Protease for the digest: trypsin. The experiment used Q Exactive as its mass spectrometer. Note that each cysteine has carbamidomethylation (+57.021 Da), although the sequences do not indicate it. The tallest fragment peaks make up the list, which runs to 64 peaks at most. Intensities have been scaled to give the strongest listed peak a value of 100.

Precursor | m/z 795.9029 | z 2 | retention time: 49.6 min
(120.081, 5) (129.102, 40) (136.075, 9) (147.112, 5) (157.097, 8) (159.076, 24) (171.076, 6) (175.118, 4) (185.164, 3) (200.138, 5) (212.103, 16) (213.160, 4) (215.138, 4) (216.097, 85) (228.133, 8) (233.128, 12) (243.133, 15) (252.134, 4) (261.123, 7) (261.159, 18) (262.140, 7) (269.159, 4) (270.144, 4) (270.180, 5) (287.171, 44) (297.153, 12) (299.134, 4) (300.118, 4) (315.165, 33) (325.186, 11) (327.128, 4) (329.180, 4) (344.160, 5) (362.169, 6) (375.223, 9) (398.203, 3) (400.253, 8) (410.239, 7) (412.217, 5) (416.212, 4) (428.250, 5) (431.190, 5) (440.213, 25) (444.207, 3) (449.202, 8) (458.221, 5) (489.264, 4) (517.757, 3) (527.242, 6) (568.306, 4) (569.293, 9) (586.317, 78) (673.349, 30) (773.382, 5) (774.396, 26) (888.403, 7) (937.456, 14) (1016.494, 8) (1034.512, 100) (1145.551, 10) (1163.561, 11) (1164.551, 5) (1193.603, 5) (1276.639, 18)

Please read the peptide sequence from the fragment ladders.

Precursor m/z = 795.9029, charge = 2+, neutral mass = 1589.791 Da.

y ladder (C-terminus first), start = water + proton (19.018):
y1 147.112: +128.094 = K
y2 262.140: +115.028 = D
y3 375.223: +113.083 = L/I
y4 489.264: +114.041 = N
y5 586.317: +97.053 = P
y6 673.349: +87.032 = S
y7 774.396: +101.047 = T
y8 937.456: +163.060 = Y
y9 1034.512: +97.056 = P
y10 1163.561: +129.049 = E
y11 1276.639: +113.078 = L/I
From the end of the y ladder to the whole peptide (MH+): 314.16 = a gap, perhaps K + W

b series, reading in from the N-terminus, initial value a proton (1.007):
b2 159.076: +158.069 = a gap, perhaps A + S, or G + T
b3 216.097: +57.021 = G
b4 315.165: +99.068 = V
b5 428.250: +113.085 = L/I

Sequence with mass gaps: [158.069 Da]GVLEPYTSPNLDK. L = Leu or Ile.

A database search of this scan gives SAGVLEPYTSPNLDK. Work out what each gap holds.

SA weighs 158.069, for the gap of 158.069.
Calculated mass 1589.794 Da; observed 1589.791 Da.

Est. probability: 99%
Labelled peaks: 147.112 y1, 262.140 y2, 375.223 y3, 489.264 y4, 586.317 y5, 673.349 y6, 774.396 y7, 937.456 y8, 1034.512 y9, 517.757 y9++, 1163.561 y10, 1276.639 y11, 159.076 b2, 216.097 b3, 315.165 b4, 428.250 b5, 129.102 y1-H2O, 568.306 y5-H2O, 569.293 y5-NH3, 1016.494 y9-H2O, 1145.551 y10-H2O, 297.153 b4-H2O, 410.239 b5-H2O, 287.171 a4, 400.253 a5, 157.097 int(GV), 185.164 int(VL-CO), 200.138 int(NL-CO), 212.103 int(PN), 213.160 int(VL), 215.138 int(LE-CO), 228.133 int(NL), 233.128 int(PY-CO), 243.133 int(LE), 261.123 int(PY), 270.180 int(GVL), 299.134 int(SPN), 325.186 int(PNL), 344.160 int(PYT-H2O), 362.169 int(PYT), 412.217 int(SPNL), 440.213 int(PNLD), 449.202 int(PYTS), 136.075 Imm-Y